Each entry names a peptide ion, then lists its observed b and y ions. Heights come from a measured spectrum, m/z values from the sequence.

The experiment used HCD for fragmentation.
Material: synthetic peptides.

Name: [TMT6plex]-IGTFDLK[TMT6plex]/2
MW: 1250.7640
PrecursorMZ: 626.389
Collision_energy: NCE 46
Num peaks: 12
343.254 52 b1
376.276 67 y1
400.276 41 b2
489.360 100 y2
501.323 35 b3
604.387 22 y3
648.392 9 b4
751.455 9 y4
763.419 76 b5
852.503 5 y5
876.503 5 b6
909.524 19 y6

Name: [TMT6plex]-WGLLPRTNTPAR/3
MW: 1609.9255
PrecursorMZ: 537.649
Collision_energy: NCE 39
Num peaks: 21
172.108 3 y3++
175.119 99 y1
246.156 3 y2
343.209 21 y3
416.250 15 b1
444.257 11 y4
456.754 14 y8++
473.271 49 b2
476.800 12 b6++
527.324 3 b7++
558.299 8 y5
569.838 6 y10++
584.345 26 b8++
586.355 100 b3
598.349 32 y11++
634.869 35 b9++
659.347 33 y6
683.396 10 b10++
699.439 44 b4
718.914 31 b11++
912.501 3 y8

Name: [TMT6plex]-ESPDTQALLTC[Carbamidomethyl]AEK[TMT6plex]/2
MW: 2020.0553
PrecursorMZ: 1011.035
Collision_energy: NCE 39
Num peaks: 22
359.213 82 b1
376.276 68 y1
446.245 63 b2
505.318 27 y2
543.298 2 b3
576.355 24 y3
658.325 100 b4
736.386 37 y4
759.372 19 b5
837.434 50 y5
887.431 38 b6
950.518 35 y6
958.468 48 b7
1063.602 22 y7
1071.552 39 b8
1134.639 21 y8
1184.636 17 b9
1262.698 7 y9
1285.684 7 b10
1363.745 19 y10
1575.825 9 y12
1662.857 5 y13

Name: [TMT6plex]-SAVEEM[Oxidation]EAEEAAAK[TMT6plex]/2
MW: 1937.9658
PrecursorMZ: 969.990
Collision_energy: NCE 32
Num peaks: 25
317.202 44 b1
376.276 100 y1
388.239 76 b2
447.313 81 y2
487.308 85 b3
518.350 62 y3
589.387 66 y4
616.350 79 b4
718.430 49 y5
745.393 69 b5
847.472 31 y6
892.428 14 b6
918.509 48 y7
1021.471 16 b7
1047.552 27 y8
1092.508 10 b8
1194.587 8 y9
1221.551 10 b9
1323.630 8 y10
1350.593 11 b10
1421.630 8 b11
1452.673 9 y11
1492.667 8 b12
1551.741 3 y12
1563.705 6 b13

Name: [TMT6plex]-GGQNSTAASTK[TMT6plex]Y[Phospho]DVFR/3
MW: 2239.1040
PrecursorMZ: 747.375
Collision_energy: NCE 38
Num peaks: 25
175.119 78 y1
287.192 10 b1
322.187 24 y2
344.213 10 b2
421.256 100 y3
472.272 23 b3
586.315 28 b4
619.313 10 y7++
662.829 18 y8++
673.347 18 b5
698.347 12 y9++
733.866 11 y10++
774.394 15 b6
779.312 7 y5
784.390 7 y11++
827.906 9 y12++
845.431 24 b7
852.922 7 b12++
884.927 7 y13++
910.435 67 b13++
916.469 18 b8
959.969 10 b14++
1003.501 38 b9
1033.503 31 b15++
1324.650 8 y8